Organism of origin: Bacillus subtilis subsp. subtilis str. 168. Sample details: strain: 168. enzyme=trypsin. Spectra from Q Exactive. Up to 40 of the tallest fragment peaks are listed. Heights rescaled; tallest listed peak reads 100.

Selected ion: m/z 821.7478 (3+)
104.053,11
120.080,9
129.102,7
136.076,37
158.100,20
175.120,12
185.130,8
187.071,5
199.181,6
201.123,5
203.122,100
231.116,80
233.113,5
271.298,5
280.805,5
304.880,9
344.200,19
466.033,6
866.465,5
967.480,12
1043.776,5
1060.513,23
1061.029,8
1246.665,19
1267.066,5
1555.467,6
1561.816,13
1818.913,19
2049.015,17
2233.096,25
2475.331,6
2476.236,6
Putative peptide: MVIADDSGLSIDNLGGRPGVYSAR (highly likely)
Formula: C104H171N31O36S
Share of listed intensity explained: 79%
From protein: dITP/XTP pyrophosphatase (ysnA, P94558)
Location: 68-91
Residues the ladder does not order: M1-V2, G8-L9, S10-D12, N13-A23
Peak identities: a2 at 203.122, b2 at 231.116, imm Y at 136.076, y22 at 2233.096, y21^2 at 1060.513, y12 at 1246.665, y18 at 1818.913, b3 at 344.200, y20 at 2049.015, y15 at 1561.816, y19^2 at 967.480, y1 at 175.120, imm M at 104.053, int(IA) at 185.130, y17^2 at 866.465, int(LS) at 201.123, int(AD) at 187.071